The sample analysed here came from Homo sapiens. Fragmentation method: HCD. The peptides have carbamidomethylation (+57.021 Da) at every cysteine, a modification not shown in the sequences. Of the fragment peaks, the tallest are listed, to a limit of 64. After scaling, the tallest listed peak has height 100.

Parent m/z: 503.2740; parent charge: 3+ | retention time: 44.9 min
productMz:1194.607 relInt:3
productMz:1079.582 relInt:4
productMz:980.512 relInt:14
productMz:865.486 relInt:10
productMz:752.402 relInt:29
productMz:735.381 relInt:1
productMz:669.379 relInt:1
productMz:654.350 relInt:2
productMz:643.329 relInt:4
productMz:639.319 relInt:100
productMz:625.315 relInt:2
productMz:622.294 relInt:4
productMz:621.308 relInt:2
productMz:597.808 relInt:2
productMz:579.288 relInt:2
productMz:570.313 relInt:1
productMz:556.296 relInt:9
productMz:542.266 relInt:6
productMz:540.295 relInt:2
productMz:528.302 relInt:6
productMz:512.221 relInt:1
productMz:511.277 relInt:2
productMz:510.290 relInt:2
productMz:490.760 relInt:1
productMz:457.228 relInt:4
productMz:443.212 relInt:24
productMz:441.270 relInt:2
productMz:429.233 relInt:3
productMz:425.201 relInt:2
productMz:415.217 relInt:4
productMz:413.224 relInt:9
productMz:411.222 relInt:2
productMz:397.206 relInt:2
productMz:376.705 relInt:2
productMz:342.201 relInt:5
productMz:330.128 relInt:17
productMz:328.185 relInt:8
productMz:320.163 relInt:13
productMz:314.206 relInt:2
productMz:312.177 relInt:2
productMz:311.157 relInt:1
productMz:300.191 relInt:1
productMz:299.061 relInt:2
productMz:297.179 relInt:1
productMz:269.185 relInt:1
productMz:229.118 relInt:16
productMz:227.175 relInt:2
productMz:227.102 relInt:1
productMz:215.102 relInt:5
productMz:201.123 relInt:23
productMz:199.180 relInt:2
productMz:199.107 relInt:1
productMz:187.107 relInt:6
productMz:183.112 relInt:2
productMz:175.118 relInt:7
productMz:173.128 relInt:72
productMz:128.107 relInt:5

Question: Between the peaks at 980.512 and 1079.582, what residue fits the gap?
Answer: The residue mass of valine (V) is 99.068, which matches the gap of 99.070.

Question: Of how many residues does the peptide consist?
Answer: The peptide is 13 residues long.

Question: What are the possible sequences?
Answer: SIIDVDILPETHR
Confidence: confident

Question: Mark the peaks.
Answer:
a2+ 173.128
y1+ 175.118
b2-H2O+ 183.112
int. DV-CO 187.107
int. PE-CO 199.107
int. II-CO 199.180
b2+ 201.123
int. DV 215.102
int. PE 227.102
int. II 227.175
int. ID 229.118
y5-H2O++ 311.157
y2+ 312.177
b3+ 314.206
y5++ 320.163
int. IDV 328.185
int. DVD 330.128
int. IID 342.201
y6++ 376.705
b4-H2O+ 411.222
y3+ 413.224
b4+ 429.233
int. IIDV 441.270
int. IDVD 443.212
y8++ 490.760
b5-H2O+ 510.290
b5+ 528.302
y9++ 540.295
y4+ 542.266
y10++ 597.808
y5-H2O+ 621.308
y5-NH3+ 622.294
b6-H2O+ 625.315
y5+ 639.319
b6+ 643.329
y11++ 654.350
y6-NH3+ 735.381
y6+ 752.402
y7+ 865.486
y8+ 980.512
y9+ 1079.582
y10+ 1194.607

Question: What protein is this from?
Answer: Partitioning defective 6 homolog beta (PARD6B, Q9BYG5), residues 144 to 156.